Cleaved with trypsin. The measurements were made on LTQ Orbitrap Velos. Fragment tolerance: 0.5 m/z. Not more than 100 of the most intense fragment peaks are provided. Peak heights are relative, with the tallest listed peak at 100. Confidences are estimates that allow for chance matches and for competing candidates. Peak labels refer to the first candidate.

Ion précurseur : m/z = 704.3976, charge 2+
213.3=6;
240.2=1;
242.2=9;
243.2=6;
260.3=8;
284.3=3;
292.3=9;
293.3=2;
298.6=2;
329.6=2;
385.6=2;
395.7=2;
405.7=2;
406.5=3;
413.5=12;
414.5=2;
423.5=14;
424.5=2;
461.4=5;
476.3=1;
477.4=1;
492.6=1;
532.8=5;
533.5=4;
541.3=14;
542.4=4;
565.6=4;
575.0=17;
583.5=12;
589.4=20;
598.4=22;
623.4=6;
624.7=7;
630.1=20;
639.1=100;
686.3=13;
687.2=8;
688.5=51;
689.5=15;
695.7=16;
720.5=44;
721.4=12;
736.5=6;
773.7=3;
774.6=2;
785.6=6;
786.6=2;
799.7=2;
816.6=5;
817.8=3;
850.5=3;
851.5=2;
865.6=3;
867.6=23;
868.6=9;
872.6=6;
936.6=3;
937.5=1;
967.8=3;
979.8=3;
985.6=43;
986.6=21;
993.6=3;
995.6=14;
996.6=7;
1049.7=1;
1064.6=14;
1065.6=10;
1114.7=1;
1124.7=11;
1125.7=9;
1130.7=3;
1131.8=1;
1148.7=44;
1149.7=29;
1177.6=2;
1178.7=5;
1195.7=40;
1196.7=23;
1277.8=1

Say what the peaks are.
y(2) +QL (260.3) | y(3) +Y (423.5) | y(5) +SL (623.4) | y(6) +P (720.5) | y(7) +F (867.6) | y(8) +K (995.6) | y(9) +E (1124.7) | y(10) +A (1195.7) | y(10) 2+ (598.4) | b(2) +VL (213.3) | b(3) +A (284.3) | b(4) +E (413.5) | b(5) +K (541.3) | b(6) +F (688.5) | b(7) +P (785.6) | b(8) +S (872.6) | b(9) +L (985.6) | b(10) +Y (1148.7) | b(10) 2+ (575.0) | b(11) 2+ +Q (639.1) | y(2)-H2O (242.2) | y(7)-NH3 (850.5) | y(10)-H2O (1177.6) | y(10)-NH3 (1178.7) | y(10)-H2O 2+ (589.4) | b(10)-H2O (1130.7) | precursor-H2O 2+ (695.7) | b(4) isotope (414.5) | y(3) isotope (424.5) | b(5) isotope (542.4) | b(6) isotope (689.5) | y(6) isotope (721.4) | b(7) isotope (786.6) | y(7) isotope (868.6) | b(9) isotope (986.6) | y(8) isotope (996.6) | y(9) isotope (1125.7) | b(10) isotope (1149.7) | y(10) isotope (1196.7)

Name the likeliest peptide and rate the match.
1. VLAEKFPSLYQL | 0.99

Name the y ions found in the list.
y2, y3, y5, y6, y7, y8, y9 and y10.

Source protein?
NAD(P)H-quinone oxidoreductase chain 5 (ndhF, Q55429), residues 589 to 600.